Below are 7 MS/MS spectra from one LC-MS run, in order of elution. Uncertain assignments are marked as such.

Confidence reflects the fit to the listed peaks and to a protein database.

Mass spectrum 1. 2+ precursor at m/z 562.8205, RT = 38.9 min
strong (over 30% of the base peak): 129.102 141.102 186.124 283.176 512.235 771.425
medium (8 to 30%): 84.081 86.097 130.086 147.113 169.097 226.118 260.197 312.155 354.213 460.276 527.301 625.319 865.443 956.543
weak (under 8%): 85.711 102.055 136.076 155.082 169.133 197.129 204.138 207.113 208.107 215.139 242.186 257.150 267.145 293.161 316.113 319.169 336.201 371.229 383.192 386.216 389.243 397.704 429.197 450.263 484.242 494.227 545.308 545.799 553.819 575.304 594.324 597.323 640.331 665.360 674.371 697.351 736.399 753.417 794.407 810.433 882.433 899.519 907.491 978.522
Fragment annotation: [(147.113, "y1"), (260.197, "y2"), (389.243, "y3"), (460.276, "y4"), (575.304, "y5"), (674.371, "y6"), (771.425, "y7"), (386.216, "y7²⁺"), (899.519, "y8"), (450.263, "y8²⁺"), (956.543, "y9"), (527.301, "y10²⁺"), (169.097, "b2"), (226.118, "b3"), (354.213, "b4"), (665.360, "b7"), (736.399, "b8"), (865.443, "b9"), (978.522, "b10"), (129.102, "y1-H2O"), (130.086, "y1-NH3"), (242.186, "y2-H2O"), (371.229, "y3-H2O"), (753.417, "y7-H2O"), (208.107, "b3-H2O"), (336.201, "b4-H2O"), (141.102, "a2"), (553.819, "p-H2O²⁺"), (155.082, "int. PG"), (169.133, "int. PV-CO"), (186.124, "int. GK"), (197.129, "int. PV"), (283.176, "int. PGK"), (312.155, "int. PVD"), (316.113, "int. DAE"), (383.192, "int. PVDA"), (429.197, "int. DAEI"), (512.235, "int. PVDAE"), (594.324, "int. PGKPVD"), (625.319, "int. PVDAEI"), (84.081, "Imm-K-NH3"), (86.097, "Imm-L/I"), (102.055, "Imm-E")]
Best hit: APGKPVDAEIK (confident)
Mass error: +2.4 ppm

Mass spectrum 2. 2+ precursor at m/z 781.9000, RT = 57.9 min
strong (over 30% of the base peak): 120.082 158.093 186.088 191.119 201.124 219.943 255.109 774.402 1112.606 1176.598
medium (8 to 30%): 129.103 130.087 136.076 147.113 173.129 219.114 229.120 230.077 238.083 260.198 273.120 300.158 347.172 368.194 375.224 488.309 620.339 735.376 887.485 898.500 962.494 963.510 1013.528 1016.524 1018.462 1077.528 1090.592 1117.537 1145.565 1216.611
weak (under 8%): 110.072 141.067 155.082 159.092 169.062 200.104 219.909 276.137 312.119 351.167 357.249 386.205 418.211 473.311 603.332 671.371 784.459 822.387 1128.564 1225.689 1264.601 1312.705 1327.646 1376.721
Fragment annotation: [(147.113, "y1"), (260.198, "y2"), (473.311, "y4"), (735.376, "y6"), (962.494, "y8"), (1077.528, "y9"), (1176.598, "y10"), (1376.721, "y12"), (186.088, "b2"), (273.120, "b3"), (386.205, "b4"), (129.103, "y1-H2O"), (130.087, "y1-NH3"), (671.371, "y6-CH4SO"), (784.459, "y7-CH4SO"), (898.500, "y8-CH4SO"), (1013.528, "y9-CH4SO"), (1112.606, "y10-CH4SO"), (1225.689, "y11-CH4SO"), (169.062, "b2-NH3"), (255.109, "b3-H2O"), (368.194, "b4-H2O"), (158.093, "a2")]
Best hit: NASIVDNLDM[Oxidation]NVLK via the M+1 peak (confident)

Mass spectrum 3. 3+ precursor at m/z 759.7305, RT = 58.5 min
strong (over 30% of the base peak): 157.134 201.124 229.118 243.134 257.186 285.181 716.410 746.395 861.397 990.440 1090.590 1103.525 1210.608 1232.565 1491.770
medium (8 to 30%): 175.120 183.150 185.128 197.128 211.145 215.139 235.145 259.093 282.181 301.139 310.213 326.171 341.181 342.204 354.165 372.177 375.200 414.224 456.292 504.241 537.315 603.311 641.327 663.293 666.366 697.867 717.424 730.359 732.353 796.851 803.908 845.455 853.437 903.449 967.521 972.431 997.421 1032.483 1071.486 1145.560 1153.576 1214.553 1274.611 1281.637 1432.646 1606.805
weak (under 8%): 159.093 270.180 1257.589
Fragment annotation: [(537.315, "y4"), (666.366, "y5"), (967.521, "y8"), (1153.576, "y10"), (1210.608, "y11"), (1281.637, "y12"), (641.327, "y12²⁺"), (697.867, "y13²⁺"), (1491.770, "y14"), (746.395, "y14²⁺"), (1606.805, "y15"), (803.908, "y15²⁺"), (853.437, "y16²⁺"), (185.128, "b2"), (157.134, "a2"), (270.180, "int. GLV"), (282.181, "int. PLA"), (326.171, "int. DPL")]
Best hit: AIESGLVDPLAGGETTVEAYRK via the M+1 peak (confident)

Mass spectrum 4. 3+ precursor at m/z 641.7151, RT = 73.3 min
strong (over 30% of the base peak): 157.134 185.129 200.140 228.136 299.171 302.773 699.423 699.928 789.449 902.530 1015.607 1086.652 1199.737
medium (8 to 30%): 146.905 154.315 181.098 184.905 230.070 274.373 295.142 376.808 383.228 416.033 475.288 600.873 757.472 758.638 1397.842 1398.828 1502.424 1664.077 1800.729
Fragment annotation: [(475.288, "y5"), (789.449, "y7"), (902.530, "y8"), (1015.607, "y9"), (1086.652, "y10"), (1199.737, "y11"), (1397.842, "y13"), (699.423, "y13²⁺"), (185.129, "b2"), (299.171, "b3"), (157.134, "a2"), (200.140, "int. LN-CO"), (228.136, "int. LN"), (383.228, "int. PTLA"), (699.928, "y13²⁺+i")]
Best hit: ALNLNPTLALIEK[Carbamidomethyl]LGGTK (likely); or ALNLNPTLALIE[Carbamidomethyl]KLGGTK (unlikely)
The fragments leave the site open.

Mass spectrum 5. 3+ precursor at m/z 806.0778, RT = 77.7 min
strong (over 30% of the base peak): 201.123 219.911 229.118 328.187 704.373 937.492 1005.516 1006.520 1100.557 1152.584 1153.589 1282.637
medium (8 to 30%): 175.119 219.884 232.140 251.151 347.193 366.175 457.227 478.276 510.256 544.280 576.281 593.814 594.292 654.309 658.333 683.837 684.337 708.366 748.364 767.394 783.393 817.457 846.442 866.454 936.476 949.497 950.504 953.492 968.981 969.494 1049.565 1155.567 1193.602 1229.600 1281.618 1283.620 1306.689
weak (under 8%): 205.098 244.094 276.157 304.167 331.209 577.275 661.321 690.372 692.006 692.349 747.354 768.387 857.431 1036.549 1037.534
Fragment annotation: [(276.157, "y2"), (347.193, "y3"), (510.256, "y4"), (783.393, "y7"), (953.492, "y9"), (1100.557, "y10"), (1229.600, "y11"), (683.837, "y12²⁺"), (968.981, "y18²⁺"), (1037.534, "y19²⁺"), (229.118, "b2"), (594.292, "b5"), (936.476, "b9"), (1049.565, "b10"), (593.814, "b11²⁺"), (658.333, "b12²⁺"), (767.394, "y14-NH3²⁺"), (576.281, "b5-H2O"), (201.123, "a2"), (366.175, "int. DIH"), (684.337, "y12²⁺+i")]
Best hit: IDIHDLSAALHEFGLSSVYAEK via the M+1 peak (confident)

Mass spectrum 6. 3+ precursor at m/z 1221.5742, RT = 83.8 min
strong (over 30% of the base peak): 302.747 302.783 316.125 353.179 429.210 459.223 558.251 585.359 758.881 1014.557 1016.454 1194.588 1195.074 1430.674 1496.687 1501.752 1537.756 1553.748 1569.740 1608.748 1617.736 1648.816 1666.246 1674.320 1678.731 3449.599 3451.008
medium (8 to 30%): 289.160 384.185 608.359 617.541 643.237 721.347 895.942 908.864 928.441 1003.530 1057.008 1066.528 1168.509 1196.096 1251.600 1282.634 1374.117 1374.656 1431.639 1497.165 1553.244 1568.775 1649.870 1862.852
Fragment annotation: [(1066.528, "y9"), (1678.731, "y15"), (1862.852, "y17"), (1057.008, "y19²⁺"), (1195.074, "y21²⁺"), (1251.600, "y22²⁺"), (1496.687, "y26²⁺"), (1553.244, "y27²⁺"), (1617.736, "y28²⁺"), (1674.320, "y29²⁺"), (316.125, "b3"), (429.210, "b4"), (558.251, "b5"), (1608.748, "y28-H2O²⁺"), (1553.748, "y27²⁺+i")]
Best hit: NSNIELMDQ[Deamidated]DILYHLALGSESHDLQEMFGDVK (possible); or NSNIELMDQDILYHLALGSESHDLQEMFGDVK via the M+1 peak (unlikely)
A deamidated peptide is hard to tell from a heavier isotope of the unmodified one.

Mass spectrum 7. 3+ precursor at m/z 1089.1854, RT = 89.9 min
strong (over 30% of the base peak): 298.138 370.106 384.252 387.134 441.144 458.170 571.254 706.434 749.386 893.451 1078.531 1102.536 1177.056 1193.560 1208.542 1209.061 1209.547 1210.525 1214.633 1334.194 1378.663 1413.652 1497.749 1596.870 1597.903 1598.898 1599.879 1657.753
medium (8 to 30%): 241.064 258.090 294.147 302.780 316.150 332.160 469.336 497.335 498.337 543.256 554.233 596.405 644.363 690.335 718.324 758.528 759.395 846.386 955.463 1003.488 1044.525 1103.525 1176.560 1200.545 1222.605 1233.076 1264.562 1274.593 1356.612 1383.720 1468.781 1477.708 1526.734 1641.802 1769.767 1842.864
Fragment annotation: [(893.451, "y7"), (1078.531, "y9"), (1193.560, "y10"), (1356.612, "y11"), (1413.652, "y12"), (1526.734, "y13"), (1657.753, "y14"), (1102.536, "y18²⁺"), (1274.593, "y21²⁺"), (316.150, "b3"), (718.324, "b7"), (955.463, "b17²⁺"), (298.138, "b3-H2O")]
Best hit: SIDSSLDWSANFVK[Carboxymethyl]MLGYDNAPFTELMR (unlikely)

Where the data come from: Biological source: Drosophila melanogaster. Conditions of this sample: material: flight muscle. Protein digestion was performed with trypsin. For these measurements the instrument was Q Exactive HF and fragmentation was done by HCD.